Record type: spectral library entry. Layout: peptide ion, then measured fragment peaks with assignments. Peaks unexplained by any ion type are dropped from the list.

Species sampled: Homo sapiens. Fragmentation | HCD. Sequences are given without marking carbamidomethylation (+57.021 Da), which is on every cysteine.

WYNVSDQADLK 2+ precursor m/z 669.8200
129.103 (Intensität 10) y1-H2O;
136.076 (Intensität 9) imm(Y);
147.113 (Intensität 9) y1;
159.092 (Intensität 46) imm(W);
260.198 (Intensität 23) y2;
322.156 (Intensität 84) a2;
350.151 (Intensität 23) b2;
447.168 (Intensität 10) b3-NH3;
464.194 (Intensität 23) b3;
546.242 (Intensität 6) b4-NH3;
574.323 (Intensität 8) y5;
661.305 (Intensität 18) parent-NH3²⁺;
689.348 (Intensität 9) y6;
776.381 (Intensität 58) y7;
875.455 (Intensität 25) y8;
972.465 (Intensität 6) y9-NH3;
973.470 (Intensität 7) y9-NH3 M+1;
989.491 (Intensität 100) y9;
1152.560 (Intensität 25) y10
Probability correct: 99%

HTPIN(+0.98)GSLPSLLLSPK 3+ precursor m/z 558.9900
110.072 (Intensität 2) imm(H);
129.102 (Intensität 6) y1-H2O;
130.086 (Intensität 2) y1-NH3;
147.113 (Intensität 6) y1;
157.098 (Intensität 7) y3-H2O²⁺;
167.082 (Intensität 2) int PS-H2O;
185.092 (Intensität 11) int PS;
226.156 (Intensität 2) y2-H2O;
239.114 (Intensität 16) b2;
244.166 (Intensität 19) y2;
280.165 (Intensität 6) int SLP-H2O;
298.177 (Intensität 9) int SLP;
314.208 (Intensität 4) int SLL;
331.198 (Intensität 21) y3;
345.664 (Intensität 4) b7-H2O²⁺;
411.259 (Intensität 8) int LPSL;
426.269 (Intensität 4) y4-H2O;
427.771 (Intensität 65) y8²⁺;
431.237 (Intensität 4) b4-H2O;
444.280 (Intensität 9) y4;
449.251 (Intensität 14) b4;
470.226 (Intensität 6) int PIN(+0.98)GS;
557.366 (Intensität 17) y5;
603.289 (Intensität 5) b6-H2O;
611.374 (Intensität 9) int PSLLLS;
621.299 (Intensität 11) b6;
670.450 (Intensität 14) y6;
690.321 (Intensität 50) b7-H2O;
708.331 (Intensität 42) b7;
757.484 (Intensität 30) y7;
793.420 (Intensität 5) a8;
803.403 (Intensität 20) b8-H2O;
821.416 (Intensität 19) b8;
836.524 (Intensität 10) y8-H2O;
854.534 (Intensität 100) y8
Probability correct: 90%

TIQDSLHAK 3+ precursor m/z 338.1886
110.073 (Intensität 20) imm(H);
129.104 (Intensität 15) y1-H2O;
130.088 (Intensität 9) y1-NH3;
147.115 (Intensität 13) y1;
181.111 (Intensität 3) int HA-CO;
187.147 (Intensität 100) a2;
200.142 (Intensität 8) y2-H2O;
201.127 (Intensität 3) y2-NH3;
209.107 (Intensität 12) int HA;
215.142 (Intensität 8) b2;
218.153 (Intensität 21) y2;
244.096 (Intensität 3) int QD;
251.153 (Intensität 4) int LH;
278.170 (Intensität 3) y5²⁺;
335.684 (Intensität 2) y6²⁺;
355.214 (Intensität 25) y3;
390.709 (Intensität 13) y7-H2O²⁺;
391.203 (Intensität 23) y7-NH3²⁺;
409.225 (Intensität 2) int SLHA;
453.216 (Intensität 3) int DSLH;
468.301 (Intensität 6) y4;
555.334 (Intensität 13) y5;
670.362 (Intensität 16) y6;
781.400 (Intensität 5) y7-NH3;
798.424 (Intensität 5) y7
Probability correct: 99%

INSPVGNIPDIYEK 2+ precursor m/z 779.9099
129.103 (Intensität 5) y1-H2O;
130.086 (Intensität 4) y1-NH3;
136.076 (Intensität 12) imm(Y);
147.113 (Intensität 12) y1;
157.098 (Intensität 4) int VG;
167.083 (Intensität 2) int SP-H2O;
169.134 (Intensität 20) int PV-CO;
185.092 (Intensität 5) int SP;
197.129 (Intensität 11) int PV;
202.083 (Intensität 6) int NS;
211.108 (Intensität 10) b2-NH3;
213.087 (Intensität 3) int PD;
228.135 (Intensität 43) b2;
258.144 (Intensität 5) y2-H2O;
266.151 (Intensität 12) int SPV-H2O;
271.140 (Intensität 3) int VGN;
276.156 (Intensität 12) y2;
277.155 (Intensität 2) int IY;
284.160 (Intensität 4) int SPV;
285.157 (Intensität 3) int GNI;
297.156 (Intensität 2) b3-H2O;
298.140 (Intensität 3) b3-NH3;
315.167 (Intensität 29) b3;
326.171 (Intensität 4) int IPD;
368.193 (Intensität 12) int PVGN;
439.218 (Intensität 28) y3;
481.278 (Intensität 11) int PVGNI;
540.316 (Intensität 3) a6;
550.298 (Intensität 6) b6-H2O;
552.302 (Intensität 20) y4;
568.307 (Intensität 5) b6;
618.273 (Intensität 6) int PDIYE;
622.829 (Intensität 50) y11²⁺;
657.341 (Intensität 22) y12-H2O²⁺;
665.331 (Intensität 11) b7-NH3;
666.344 (Intensität 27) y12²⁺;
764.383 (Intensität 100) y6;
795.432 (Intensität 4) b8;
877.464 (Intensität 22) y7;
991.509 (Intensität 12) y8;
1048.531 (Intensität 67) y9;
1244.667 (Intensität 32) y11;
1331.683 (Intensität 13) y12
Probability correct: 99%

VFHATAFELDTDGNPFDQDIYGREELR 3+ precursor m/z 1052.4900
101.071 (Intensität 10) imm(Q);
110.072 (Intensität 100) imm(H);
120.081 (Intensität 59) imm(F);
136.076 (Intensität 36) imm(Y);
155.082 (Intensität 8) int AT-H2O;
173.092 (Intensität 4) int AT;
175.119 (Intensität 36) y1;
181.109 (Intensität 12) int HA-CO;
209.104 (Intensität 34) int HA;
215.139 (Intensität 12) int EL-CO;
243.135 (Intensität 10) int EL;
285.133 (Intensität 16) int FH;
288.203 (Intensität 23) y2;
366.190 (Intensität 18) b3-H2O;
384.203 (Intensität 51) b3;
455.240 (Intensität 12) b4;
518.282 (Intensität 12) y8²⁺;
639.824 (Intensität 31) y10²⁺;
819.401 (Intensität 12) y13²⁺;
904.931 (Intensität 64) y15²⁺;
1012.970 (Intensität 18) y17²⁺;
1035.556 (Intensität 13) y8;
1191.547 (Intensität 8) y20²⁺;
1261.621 (Intensität 8) y10-NH3;
1265.077 (Intensität 4) y21²⁺;
1265.570 (Intensität 13) y21²⁺ M+1;
1278.638 (Intensität 18) y10;
1351.115 (Intensität 10) y23²⁺;
1386.629 (Intensität 8) y24²⁺;
1387.136 (Intensität 15) y24²⁺ M+1
Probability correct: 90%